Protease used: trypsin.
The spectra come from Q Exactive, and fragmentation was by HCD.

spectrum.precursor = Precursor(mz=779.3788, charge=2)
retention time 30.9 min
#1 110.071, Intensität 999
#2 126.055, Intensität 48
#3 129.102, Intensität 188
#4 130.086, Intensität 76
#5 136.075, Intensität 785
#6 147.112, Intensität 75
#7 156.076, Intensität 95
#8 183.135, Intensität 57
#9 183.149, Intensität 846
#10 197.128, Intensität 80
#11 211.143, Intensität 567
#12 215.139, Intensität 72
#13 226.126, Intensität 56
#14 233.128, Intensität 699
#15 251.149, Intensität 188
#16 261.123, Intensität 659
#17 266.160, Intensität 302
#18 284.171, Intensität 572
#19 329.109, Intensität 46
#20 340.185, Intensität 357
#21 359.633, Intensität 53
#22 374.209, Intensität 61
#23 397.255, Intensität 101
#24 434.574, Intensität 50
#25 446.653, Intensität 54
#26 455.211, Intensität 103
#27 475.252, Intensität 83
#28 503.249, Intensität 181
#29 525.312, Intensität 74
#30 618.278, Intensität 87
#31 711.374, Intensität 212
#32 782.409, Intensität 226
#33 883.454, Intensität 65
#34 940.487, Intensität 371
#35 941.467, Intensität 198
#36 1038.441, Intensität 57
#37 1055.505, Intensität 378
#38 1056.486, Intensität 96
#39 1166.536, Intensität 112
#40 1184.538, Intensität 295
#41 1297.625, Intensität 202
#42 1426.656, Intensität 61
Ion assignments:
immonium H: 110.071
y1-H2O: 129.102
y1-NH3: 130.086
immonium Y: 136.075
y1: 147.112
int PL-CO: 183.149
int PL: 211.143
a2: 233.128
int LH: 251.149
b2: 261.123
y2-H2O: 266.160
y2: 284.171
int PLE: 340.185
b3: 374.209
y3: 397.255
int PLED: 455.211
a4: 475.252
b4: 503.249
y4: 525.312
b5: 618.278
y6: 711.374
y7: 782.409
y8: 883.454
y9: 940.487
y10: 1055.505
y11-H2O: 1166.536
y11: 1184.538
y12: 1297.625
Peptide matches:
1. YPLEDGTAGEQLHK - secure, 99%
Molecular formula: C68H104N18O24; Explained intensity: 90%; Bonds covered: 11 of 13; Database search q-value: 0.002; Neutral mass: 1556.743 Da